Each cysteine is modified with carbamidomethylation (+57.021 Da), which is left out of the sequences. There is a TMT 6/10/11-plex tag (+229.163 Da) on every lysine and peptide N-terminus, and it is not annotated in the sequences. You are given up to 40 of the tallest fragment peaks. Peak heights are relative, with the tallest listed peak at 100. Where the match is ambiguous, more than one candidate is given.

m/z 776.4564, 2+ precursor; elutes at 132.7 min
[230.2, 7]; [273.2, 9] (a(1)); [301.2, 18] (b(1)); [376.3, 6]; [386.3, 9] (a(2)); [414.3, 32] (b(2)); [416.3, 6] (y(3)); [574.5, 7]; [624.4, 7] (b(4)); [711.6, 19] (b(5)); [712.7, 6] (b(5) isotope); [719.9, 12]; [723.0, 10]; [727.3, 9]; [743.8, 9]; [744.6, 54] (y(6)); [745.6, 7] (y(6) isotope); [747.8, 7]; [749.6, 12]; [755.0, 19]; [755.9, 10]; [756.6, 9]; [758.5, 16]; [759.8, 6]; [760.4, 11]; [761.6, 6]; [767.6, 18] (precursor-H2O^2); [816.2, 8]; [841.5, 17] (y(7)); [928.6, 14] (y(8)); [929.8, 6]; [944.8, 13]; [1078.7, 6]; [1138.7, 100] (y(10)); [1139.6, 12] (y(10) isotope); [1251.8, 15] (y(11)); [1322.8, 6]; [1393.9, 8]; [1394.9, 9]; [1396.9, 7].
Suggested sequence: ALPLSPAQELQR
Confidence in the match: almost certain
Modifications: only the fixed ones
Elemental formula: C66[13C]4H119N18[15N]O20
Matched intensity: 61%
Bond coverage: 6 of 11
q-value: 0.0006
Organism: Mus musculus

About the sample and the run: The sample was taken from Mus musculus. The digesting enzyme was trypsin. Instrument and fragmentation method: Orbitrap Fusion Lumos, CID. Low-resolution MS/MS; allow 0.5 m/z on fragment masses.